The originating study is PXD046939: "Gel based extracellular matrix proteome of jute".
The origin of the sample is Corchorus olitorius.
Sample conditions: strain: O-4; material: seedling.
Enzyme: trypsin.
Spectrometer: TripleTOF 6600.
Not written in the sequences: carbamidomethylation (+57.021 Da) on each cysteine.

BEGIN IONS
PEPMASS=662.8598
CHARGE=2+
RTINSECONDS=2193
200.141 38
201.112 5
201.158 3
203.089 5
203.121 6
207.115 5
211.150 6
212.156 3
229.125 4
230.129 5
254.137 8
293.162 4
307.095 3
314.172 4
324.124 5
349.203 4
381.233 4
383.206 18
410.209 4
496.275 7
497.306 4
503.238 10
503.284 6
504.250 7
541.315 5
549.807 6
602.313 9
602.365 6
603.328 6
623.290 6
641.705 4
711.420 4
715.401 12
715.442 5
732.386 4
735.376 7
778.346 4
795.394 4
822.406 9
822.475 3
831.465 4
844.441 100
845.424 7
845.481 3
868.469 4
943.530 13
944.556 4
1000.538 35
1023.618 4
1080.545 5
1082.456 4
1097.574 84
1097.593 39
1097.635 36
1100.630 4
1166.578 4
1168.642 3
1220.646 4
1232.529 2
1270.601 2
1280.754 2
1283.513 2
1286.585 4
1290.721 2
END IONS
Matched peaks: y4 (503.238); y5 (602.313); y6 (715.401); y7 (844.441); y8 (943.530); y9 (1000.538); y10 (1097.593); b8 (822.475); y6-H2O^2 (349.203); y10-NH3 (1080.545); a2 (200.141); internal-PGVEI (496.275)
Top candidate: NLPGVEIVNVDR
Conf.: confident, 99%
Formula: C57H97N17O19
Theoretical neutral mass: 1323.7147 Da
Share of listed intensity explained: 44%
Cleavages seen: 7 of 11
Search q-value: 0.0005
Source protein: Ribosomal protein L4/L1e (COLO4_10995, A0A1R3K663)
Neutral mass: 1323.705 Da
Stretches of unproven order: N1-L2, N9-R12